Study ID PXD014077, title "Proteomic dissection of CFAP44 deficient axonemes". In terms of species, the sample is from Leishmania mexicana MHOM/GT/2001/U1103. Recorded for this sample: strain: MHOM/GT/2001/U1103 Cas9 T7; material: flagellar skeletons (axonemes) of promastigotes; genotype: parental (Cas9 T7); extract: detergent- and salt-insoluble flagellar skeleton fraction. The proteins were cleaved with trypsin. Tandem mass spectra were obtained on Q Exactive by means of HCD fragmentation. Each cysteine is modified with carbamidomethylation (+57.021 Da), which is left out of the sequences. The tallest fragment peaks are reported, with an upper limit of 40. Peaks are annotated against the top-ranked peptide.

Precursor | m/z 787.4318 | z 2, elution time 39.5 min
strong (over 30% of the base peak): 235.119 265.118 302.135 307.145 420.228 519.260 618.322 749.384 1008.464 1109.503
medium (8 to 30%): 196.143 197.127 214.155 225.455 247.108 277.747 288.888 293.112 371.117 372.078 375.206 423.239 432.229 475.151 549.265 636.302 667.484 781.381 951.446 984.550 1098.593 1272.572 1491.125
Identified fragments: y3 (375.206), y4 (432.229), y5 (519.260), y6 (618.322), y10 (984.550), y11 (1098.593), b8-H2O 2+ (420.228), a2 (214.155)
Best hit: QLPHNGPLVVSGPMK (fairly confident)
Bond coverage: 6 of 14 | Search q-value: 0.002 | Neutral mass: 1572.849 Da | Order not fixed by the main ion series: Q1-H4, G6-V9, P13-K15
Likely also present: TAEYTGSDLSELCK/2 at m/z 787.36, with b3 (302.135), y2 (307.145), y4 (549.265), y5 (636.302), y6 (749.384), y8 (951.446), y9 (1008.464), y11 (1272.572)